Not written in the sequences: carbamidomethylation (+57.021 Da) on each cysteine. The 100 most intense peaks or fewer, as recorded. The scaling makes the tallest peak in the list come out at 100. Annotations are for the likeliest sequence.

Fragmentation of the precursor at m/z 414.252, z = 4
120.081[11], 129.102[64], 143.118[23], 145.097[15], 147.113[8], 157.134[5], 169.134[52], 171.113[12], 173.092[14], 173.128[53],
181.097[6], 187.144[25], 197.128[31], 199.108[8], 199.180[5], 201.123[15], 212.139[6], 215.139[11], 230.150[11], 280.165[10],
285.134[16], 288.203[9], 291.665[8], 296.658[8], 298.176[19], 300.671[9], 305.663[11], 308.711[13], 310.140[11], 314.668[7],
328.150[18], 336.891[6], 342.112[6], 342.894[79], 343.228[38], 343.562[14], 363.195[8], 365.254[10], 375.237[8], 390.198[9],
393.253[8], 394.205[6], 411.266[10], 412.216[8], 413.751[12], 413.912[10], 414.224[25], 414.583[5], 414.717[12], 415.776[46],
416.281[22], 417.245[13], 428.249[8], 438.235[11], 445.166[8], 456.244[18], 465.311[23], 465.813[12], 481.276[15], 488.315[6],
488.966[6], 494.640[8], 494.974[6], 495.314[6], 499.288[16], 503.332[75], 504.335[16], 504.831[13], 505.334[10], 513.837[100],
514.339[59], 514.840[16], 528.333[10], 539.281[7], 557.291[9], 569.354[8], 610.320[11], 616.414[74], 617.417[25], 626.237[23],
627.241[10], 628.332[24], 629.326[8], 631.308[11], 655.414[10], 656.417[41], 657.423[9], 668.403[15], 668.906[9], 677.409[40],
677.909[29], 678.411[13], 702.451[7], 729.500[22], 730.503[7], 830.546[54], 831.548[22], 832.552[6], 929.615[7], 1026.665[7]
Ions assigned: 513.837: y9^2, 342.894: y9^3, 503.332: y4, 616.414: y5, 129.102: y1-H2O, 514.339: y9^2+i, 830.546: y7, 173.128: internal VT-CO, 169.134: internal PV-CO, 677.409: y12^2, 343.228: y9^3+i, 197.128: internal PV, 677.909: y12^2+i, 187.144: internal TI-CO, 617.417: y5+i, 628.332: b6, 465.311: y8^2, 831.548: y7+i, 729.500: y6, 298.176: internal PVT, 328.150: internal PTE, 456.244: internal KPTE, 504.335: y4+i, 514.840: y9^2+2i, 499.288: b5, 668.403: y12-H2O^2, 481.276: b5-H2O, 201.123: internal VT, 145.097: a2, 173.092: b2, 343.562: y9^3+2i, 308.711: y5^2, 678.411: y12^2+2i, 465.813: y8^2+i, 171.113: internal PT-CO, 305.663: b6-H2O^2, 310.140: internal PTE-H2O, 215.139: internal TI, 230.150: internal TK, 610.320: b6-H2O, 505.334: y4+2i, 280.165: internal PVT-H2O, 365.254: y6^2, 668.906: y12-H2O^2+i, 363.195: b7^2, 428.249: internal TKPT, 494.640: y13^3, 569.354: y10-H2O^2, 199.108: internal PT, 147.113: y1, 314.668: b6^2, 730.503: y6+i, 929.615: y8, 1026.665: y9, 181.097: internal PT-H2O, 494.974: y13^3+i, 832.552: y7+2i, 212.139: internal TK-H2O
Match: ATKPTEPVTILSLRK
ID confidence: 0.99
PTMs: none | Calculated mass: 1652.9825 Da | Intensity explained: 73% | Precursor neutral mass: 1652.979 Da | Order not shown by the fragments: A1-T2, P4-T5, S12-R14

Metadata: The sample: run type: standard. Precursors were fragmented using HCD. The peptides are synthetic standards.